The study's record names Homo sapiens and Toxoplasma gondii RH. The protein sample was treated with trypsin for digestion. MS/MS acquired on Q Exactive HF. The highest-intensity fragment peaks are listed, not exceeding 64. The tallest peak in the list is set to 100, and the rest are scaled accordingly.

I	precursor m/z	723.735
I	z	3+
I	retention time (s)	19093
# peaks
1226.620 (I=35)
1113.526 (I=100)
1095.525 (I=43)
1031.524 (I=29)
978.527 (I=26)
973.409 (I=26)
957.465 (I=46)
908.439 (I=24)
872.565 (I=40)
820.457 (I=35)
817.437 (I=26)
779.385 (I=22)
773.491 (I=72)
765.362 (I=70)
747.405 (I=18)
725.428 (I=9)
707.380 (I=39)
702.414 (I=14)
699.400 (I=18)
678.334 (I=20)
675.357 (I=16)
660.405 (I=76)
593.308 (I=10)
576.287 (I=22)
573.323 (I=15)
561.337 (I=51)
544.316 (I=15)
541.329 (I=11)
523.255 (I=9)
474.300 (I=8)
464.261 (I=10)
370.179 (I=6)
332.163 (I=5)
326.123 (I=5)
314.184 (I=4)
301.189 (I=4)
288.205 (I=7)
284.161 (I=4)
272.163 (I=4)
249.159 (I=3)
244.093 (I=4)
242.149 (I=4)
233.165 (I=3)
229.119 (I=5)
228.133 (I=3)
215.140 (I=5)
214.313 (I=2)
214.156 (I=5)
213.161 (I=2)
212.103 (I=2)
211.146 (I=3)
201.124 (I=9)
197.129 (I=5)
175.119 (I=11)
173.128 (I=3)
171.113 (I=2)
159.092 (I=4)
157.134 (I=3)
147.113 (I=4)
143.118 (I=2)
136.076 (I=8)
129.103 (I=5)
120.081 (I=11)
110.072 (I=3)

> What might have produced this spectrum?
ENENIRVEELAVLVSVVTR - very strong

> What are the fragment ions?
143.118 = internal-AV-CO, 171.113 = internal-AV, 173.128 = internal-VT-CO, 175.119 = y1, 201.124 = internal-VT, 213.161 = internal-VL, 228.133 = internal-NI, 229.119 = internal-VE, 244.093 = b2, 474.300 = y4, 544.316 = y5-NH3, 561.337 = y5, 660.405 = y6, 773.491 = y7, 872.565 = y8, 1113.526 = b9

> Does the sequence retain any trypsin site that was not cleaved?
The missed-cleavage count is 1, with no cut after R6.

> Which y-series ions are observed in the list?
y1, y4, y5, y6, y7 and y8.

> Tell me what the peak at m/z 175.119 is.
The signal at m/z 175.119 is annotated y1: the last residue (R), charge 1+.